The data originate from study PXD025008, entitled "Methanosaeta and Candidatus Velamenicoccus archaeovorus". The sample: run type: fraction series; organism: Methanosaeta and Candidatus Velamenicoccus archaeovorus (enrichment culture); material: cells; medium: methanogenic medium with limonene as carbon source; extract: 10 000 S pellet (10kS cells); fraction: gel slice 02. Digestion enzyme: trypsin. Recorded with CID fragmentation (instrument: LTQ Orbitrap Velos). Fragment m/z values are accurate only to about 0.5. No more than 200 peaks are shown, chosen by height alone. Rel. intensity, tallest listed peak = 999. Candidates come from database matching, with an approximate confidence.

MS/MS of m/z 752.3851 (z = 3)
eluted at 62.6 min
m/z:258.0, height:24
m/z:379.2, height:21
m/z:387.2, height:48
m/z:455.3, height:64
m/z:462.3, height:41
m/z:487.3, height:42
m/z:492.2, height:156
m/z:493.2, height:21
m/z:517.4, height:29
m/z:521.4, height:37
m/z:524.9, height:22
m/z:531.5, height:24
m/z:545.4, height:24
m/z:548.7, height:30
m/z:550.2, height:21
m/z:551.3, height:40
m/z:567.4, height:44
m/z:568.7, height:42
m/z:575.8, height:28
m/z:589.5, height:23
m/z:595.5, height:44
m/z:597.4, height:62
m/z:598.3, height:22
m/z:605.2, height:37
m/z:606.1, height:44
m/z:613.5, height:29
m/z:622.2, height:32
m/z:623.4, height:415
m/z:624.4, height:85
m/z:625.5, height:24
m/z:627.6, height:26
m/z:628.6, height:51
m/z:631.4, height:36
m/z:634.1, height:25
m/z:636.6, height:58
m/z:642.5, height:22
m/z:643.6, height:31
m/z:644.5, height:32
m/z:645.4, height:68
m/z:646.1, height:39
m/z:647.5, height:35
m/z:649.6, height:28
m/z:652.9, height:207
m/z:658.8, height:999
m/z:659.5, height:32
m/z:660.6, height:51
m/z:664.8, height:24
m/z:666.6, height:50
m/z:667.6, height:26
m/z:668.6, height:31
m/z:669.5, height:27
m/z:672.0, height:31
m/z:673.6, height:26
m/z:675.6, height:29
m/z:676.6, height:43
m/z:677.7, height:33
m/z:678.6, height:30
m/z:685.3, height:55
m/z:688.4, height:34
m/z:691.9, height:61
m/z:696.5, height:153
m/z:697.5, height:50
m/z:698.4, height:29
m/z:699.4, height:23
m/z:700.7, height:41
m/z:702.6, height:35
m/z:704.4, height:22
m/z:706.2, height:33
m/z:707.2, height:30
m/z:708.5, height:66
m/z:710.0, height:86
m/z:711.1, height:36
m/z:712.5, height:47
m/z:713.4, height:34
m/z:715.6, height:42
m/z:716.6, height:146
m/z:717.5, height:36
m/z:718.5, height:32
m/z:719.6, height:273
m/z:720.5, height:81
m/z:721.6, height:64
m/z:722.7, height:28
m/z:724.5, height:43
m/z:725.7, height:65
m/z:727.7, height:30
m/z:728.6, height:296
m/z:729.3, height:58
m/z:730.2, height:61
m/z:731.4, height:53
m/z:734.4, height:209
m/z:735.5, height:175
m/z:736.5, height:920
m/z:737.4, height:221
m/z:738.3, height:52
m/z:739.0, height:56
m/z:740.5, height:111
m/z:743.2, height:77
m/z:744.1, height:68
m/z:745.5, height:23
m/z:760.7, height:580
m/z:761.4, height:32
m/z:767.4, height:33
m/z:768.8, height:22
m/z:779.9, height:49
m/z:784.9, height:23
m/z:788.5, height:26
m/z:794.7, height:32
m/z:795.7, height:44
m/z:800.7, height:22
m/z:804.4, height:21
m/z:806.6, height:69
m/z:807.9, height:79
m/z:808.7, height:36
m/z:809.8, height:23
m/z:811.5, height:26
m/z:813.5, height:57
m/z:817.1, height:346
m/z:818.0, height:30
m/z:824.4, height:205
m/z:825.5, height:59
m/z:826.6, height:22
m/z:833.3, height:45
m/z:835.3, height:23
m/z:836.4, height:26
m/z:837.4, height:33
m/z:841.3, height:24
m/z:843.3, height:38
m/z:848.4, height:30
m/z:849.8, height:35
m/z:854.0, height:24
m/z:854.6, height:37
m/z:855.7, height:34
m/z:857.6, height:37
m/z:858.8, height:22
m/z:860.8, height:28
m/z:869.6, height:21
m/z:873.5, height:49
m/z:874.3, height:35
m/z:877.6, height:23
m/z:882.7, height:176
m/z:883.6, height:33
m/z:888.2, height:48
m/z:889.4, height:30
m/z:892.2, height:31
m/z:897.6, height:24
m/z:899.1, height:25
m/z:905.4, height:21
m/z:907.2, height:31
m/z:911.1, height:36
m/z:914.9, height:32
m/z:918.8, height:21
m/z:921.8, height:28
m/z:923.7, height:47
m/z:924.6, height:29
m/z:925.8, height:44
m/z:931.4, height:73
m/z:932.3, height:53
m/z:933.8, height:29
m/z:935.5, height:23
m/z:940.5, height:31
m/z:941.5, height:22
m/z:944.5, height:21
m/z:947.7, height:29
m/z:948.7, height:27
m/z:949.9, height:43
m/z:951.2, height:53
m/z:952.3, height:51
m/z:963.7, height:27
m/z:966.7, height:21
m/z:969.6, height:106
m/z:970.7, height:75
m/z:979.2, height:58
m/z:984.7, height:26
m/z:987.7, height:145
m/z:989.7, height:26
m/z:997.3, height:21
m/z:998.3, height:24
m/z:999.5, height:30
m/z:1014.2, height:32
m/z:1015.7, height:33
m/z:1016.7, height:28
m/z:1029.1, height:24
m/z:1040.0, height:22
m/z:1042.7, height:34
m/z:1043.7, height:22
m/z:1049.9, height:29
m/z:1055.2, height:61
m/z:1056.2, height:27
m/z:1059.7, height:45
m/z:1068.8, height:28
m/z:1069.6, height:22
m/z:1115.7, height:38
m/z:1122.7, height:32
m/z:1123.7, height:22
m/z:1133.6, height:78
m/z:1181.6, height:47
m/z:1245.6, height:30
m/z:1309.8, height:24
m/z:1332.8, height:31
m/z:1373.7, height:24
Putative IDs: {"[Gln->pyro-Glu]-QAVPLMITERPLVGTDM[Oxidation]EQK": "almost certain"}
Mods: cyclisation to pyroglutamate on the N-terminus and oxidation on M17
Molecular formula: C97H163N25O32S2
Precursor mass error: -0.1 ppm
Intensity explained: 39%
Identified fragments: 551.3 is y(4), 767.4 is y(6), 824.4 is y(7), 1133.6 is y(10), 710.0 is y(12)²⁺, 760.7 is y(13)²⁺, 817.1 is y(14)²⁺, 882.7 is y(15)²⁺, 987.7 is y(17)²⁺, 658.8 is y(17)³⁺, 379.2 is b(4), 623.4 is b(6), 736.5 is b(7), 966.7 is b(9), 1122.7 is b(10), 1332.8 is b(12), 716.6 is b(13)²⁺, 652.9 is y(17)-H2O³⁺, 624.4 is b(6) 13C, 737.4 is b(7) 13C, 825.5 is y(7) 13C, 1123.7 is b(10) 13C